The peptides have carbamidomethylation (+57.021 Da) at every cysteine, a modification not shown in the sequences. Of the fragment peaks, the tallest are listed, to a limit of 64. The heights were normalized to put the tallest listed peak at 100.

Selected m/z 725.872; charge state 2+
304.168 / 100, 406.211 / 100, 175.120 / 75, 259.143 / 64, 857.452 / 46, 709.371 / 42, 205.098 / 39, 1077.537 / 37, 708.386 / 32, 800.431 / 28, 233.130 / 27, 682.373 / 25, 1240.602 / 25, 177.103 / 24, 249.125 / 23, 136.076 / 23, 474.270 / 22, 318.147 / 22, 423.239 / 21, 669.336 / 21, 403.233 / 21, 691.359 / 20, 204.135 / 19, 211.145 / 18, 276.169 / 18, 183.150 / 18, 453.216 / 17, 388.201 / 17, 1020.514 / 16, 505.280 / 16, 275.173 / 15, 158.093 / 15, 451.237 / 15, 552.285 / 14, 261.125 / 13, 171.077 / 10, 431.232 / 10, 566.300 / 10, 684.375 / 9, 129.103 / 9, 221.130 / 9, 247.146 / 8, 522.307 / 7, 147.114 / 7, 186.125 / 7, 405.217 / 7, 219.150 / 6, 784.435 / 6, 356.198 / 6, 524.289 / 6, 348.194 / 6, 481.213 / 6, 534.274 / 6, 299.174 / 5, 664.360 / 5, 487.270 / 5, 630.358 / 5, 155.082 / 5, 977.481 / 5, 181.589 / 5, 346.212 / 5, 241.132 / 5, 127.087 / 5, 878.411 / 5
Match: LPYGYGP(ox)GGVAGAAGK [fair]
Observed mass: 1449.729 Da
Ions assigned: 129.10 = y1-18, 136.08 = imm Y, 147.11 = y1, 183.15 = a2, 186.13 = y2-18, 204.14 = y2, 211.15 = b2, 275.17 = y3, 299.17 = int(VAGA), 318.15 = int(PYG), 346.21 = y4, 356.20 = b3-18, 403.23 = y5, 431.23 = b4, 474.27 = y6, 481.21 = int(PYGY), 630.36 = y8, 669.34 = y15^2, 800.43 = y10, 857.45 = y11, 878.41 = b9, 977.48 = b10, 1020.51 = y12, 1077.54 = y13, 1240.60 = y14

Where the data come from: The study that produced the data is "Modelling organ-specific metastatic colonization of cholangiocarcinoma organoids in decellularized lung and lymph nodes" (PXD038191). The specimen is from Homo sapiens. Recorded for this sample: material: decellularized lung tissue. The sample was digested using trypsin. These are HCD spectra acquired on Orbitrap Fusion Lumos.